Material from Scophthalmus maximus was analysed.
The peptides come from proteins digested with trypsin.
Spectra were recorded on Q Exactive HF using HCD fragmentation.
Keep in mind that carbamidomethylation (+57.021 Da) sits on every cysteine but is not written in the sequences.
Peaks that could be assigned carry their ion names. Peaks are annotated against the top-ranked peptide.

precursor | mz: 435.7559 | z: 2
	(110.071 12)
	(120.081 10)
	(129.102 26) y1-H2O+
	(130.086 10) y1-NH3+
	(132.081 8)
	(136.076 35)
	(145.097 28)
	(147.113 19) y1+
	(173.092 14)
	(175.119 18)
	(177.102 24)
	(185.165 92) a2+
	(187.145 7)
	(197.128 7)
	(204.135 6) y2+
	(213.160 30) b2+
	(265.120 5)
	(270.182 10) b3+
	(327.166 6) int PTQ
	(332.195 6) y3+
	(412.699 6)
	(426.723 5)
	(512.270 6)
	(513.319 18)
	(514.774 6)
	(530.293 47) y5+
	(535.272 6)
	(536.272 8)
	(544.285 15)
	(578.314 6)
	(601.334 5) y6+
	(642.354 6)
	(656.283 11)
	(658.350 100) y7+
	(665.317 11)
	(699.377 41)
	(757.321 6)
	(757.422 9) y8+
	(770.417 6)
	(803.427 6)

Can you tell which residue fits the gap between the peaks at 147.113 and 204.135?
Taking the difference yields 57.022, in agreement with glycine (G), residue mass 57.021.

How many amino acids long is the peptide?
Number of residues: 9.

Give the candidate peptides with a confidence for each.
LVGAPTQGK
Match confidence: 99%

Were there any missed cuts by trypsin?
The peptide contains none.

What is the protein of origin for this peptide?
Vacuolar protein sorting-associated protein 13C (F2P81_004046, A0A6A4TCU8), residues 2308 to 2316 (shared; other genes: 2).

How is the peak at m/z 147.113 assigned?
For m/z 147.113, the assignment is y1+: the last residue (K), charge 1+.